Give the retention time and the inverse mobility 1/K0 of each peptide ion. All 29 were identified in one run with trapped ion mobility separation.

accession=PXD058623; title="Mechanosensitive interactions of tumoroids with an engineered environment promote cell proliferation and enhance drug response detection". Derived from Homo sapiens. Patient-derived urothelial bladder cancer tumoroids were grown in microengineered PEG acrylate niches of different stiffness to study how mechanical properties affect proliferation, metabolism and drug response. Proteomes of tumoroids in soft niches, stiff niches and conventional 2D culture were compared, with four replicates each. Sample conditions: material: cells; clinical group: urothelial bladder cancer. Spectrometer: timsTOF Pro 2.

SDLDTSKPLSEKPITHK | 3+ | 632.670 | 10.4 min | 0.875
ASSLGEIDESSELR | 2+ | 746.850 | 21.4 min | 0.983
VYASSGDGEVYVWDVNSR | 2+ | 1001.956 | 30.6 min | 1.128
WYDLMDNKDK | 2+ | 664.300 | 22.0 min | 0.973
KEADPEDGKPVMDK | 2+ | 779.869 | 7.2 min | 0.980
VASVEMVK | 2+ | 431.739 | 13.8 min | 0.762
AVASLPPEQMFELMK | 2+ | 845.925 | 39.3 min | 1.085
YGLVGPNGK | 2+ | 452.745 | 14.7 min | 0.769
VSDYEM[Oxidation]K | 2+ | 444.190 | 6.2 min | 0.755
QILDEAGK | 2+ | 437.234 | 11.5 min | 0.766
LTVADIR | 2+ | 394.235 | 19.0 min | 0.762
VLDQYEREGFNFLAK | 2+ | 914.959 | 33.5 min | 1.179
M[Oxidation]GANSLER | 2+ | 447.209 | 7.1 min | 0.755
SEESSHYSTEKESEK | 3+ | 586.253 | 5.1 min | 0.801
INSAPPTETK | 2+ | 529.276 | 7.7 min | 0.811
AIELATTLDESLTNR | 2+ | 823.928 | 34.2 min | 1.107
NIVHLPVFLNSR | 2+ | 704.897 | 32.9 min | 0.980
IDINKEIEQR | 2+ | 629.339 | 16.8 min | 0.930
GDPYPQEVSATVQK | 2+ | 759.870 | 17.5 min | 0.974
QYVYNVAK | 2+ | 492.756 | 14.1 min | 0.832
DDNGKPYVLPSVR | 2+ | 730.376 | 20.5 min | 0.955
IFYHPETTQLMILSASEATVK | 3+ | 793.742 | 35.7 min | 1.027
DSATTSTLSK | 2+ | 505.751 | 7.6 min | 0.795
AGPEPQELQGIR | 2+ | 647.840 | 19.4 min | 0.904
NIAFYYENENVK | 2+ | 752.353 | 25.6 min | 1.000
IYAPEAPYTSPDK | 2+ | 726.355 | 19.3 min | 0.972
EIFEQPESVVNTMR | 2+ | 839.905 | 30.5 min | 1.039
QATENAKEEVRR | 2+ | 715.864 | 5.2 min | 0.965
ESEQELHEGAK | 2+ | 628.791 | 6.0 min | 0.910